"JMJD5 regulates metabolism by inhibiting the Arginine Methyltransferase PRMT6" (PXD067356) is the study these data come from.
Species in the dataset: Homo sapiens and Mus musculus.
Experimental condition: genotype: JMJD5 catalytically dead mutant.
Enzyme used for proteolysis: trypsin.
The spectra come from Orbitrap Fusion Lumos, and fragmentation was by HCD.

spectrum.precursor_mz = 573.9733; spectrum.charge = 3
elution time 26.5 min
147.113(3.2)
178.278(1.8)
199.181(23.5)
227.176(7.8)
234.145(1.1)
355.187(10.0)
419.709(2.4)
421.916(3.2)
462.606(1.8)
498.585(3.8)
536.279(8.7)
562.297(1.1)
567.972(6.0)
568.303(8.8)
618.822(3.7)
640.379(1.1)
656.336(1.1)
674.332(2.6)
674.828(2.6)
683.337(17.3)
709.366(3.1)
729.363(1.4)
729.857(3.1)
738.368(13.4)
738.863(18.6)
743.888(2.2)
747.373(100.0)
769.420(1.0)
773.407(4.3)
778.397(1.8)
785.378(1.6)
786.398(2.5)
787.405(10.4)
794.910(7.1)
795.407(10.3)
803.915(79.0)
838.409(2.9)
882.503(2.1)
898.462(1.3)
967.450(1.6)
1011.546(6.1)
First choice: ILQERIEEMRTSSK (prob. 99%)
Modified residues: none
Elemental formula: C71H126N22O25S
Mass error: -0.3 ppm
Matched intensity: 94%
Cleavages seen: 10 of 13
Protein: M-phase phosphoprotein 9 (MPHOSPH9, Q99550)
Neutral mass: 1718.898 Da
Order taken from the database: M9-S12
Identified fragments: 147.113 = y1, 199.181 = a2, 227.176 = b2, 234.145 = y2, 355.187 = y6²⁺, 419.709 = y7²⁺, 498.585 = y12³⁺, 536.279 = y13³⁺, 567.972 = precursor-H2O³⁺, 568.303 = precursor-NH3³⁺, 618.822 = y10²⁺, 640.379 = b5, 674.332 = y11-H2O²⁺, 674.828 = y11-NH3²⁺, 683.337 = y11²⁺, 709.366 = y6, 738.368 = y12-H2O²⁺, 738.863 = y12-NH3²⁺, 743.888 = b12²⁺, 747.373 = y12²⁺, 778.397 = b13-H2O²⁺, 787.405 = b13²⁺, 794.910 = y13-H2O²⁺, 795.407 = y13-NH3²⁺, 803.915 = y13²⁺, 838.409 = y7, 882.503 = b7, 967.450 = y8, 1011.546 = b8